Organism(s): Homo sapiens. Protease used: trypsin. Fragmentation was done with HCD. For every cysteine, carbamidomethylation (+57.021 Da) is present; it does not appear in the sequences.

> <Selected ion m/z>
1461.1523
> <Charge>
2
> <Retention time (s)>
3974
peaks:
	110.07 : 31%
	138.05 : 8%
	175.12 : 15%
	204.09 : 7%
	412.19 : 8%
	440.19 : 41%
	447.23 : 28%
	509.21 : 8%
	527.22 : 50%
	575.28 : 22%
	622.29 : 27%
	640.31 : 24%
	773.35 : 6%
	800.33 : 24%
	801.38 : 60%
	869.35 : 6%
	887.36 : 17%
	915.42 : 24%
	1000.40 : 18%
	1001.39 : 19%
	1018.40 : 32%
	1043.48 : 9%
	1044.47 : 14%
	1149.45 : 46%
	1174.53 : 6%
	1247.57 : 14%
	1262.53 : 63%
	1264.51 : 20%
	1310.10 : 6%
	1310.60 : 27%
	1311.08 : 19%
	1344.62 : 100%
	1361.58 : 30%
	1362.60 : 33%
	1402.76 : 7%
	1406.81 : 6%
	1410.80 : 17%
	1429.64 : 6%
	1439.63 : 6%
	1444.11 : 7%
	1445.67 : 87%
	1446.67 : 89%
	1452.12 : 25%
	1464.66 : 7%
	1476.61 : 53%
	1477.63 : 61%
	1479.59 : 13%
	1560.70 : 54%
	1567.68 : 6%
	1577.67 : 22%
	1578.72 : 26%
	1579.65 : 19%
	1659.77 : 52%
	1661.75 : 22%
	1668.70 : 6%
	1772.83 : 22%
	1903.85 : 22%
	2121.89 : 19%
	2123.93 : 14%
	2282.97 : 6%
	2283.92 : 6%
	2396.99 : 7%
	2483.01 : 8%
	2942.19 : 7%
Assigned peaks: 1344.62 -> y13; 1446.67 -> y14 isotope; 1445.67 -> y14; 1262.53 -> b11; 1477.63 -> b13 isotope; 801.38 -> y8; 1560.70 -> y15; 1476.61 -> b13; 1659.77 -> y16; 527.22 -> b5; 1149.45 -> b10; 440.19 -> b4; 1362.60 -> b12 isotope; 1018.40 -> b9; 110.07 -> imm. H; 1361.58 -> b12; 447.23 -> y5; 622.29 -> b6-H2O; 1452.12 -> prec-H2O^2+; 915.42 -> y9; 800.33 -> b7; 640.31 -> b6; 575.28 -> y6; 1577.67 -> b14; 1772.83 -> y17; 1001.39 -> b9-H2O isotope; 1000.40 -> b9-H2O; 887.36 -> b8; 175.12 -> y1; 1247.57 -> y12; 1043.48 -> y10; 509.21 -> b5-H2O; 412.19 -> a4; 1310.10 -> y24^2+; 869.35 -> b8-H2O
Interpretation: SSQHSLCSMMIVDTPGFQNPEQGGSAR, 0.99
Chemical formula: C119H189N37O43S3
Theoretical neutral mass: 2920.2902 Da
Share of listed intensity explained: 78%
Bonds covered: 19 of 26
Source protein: Unconventional myosin-XVIIIa (MYO18A, Q92614)
Observed mass: 2920.290 Da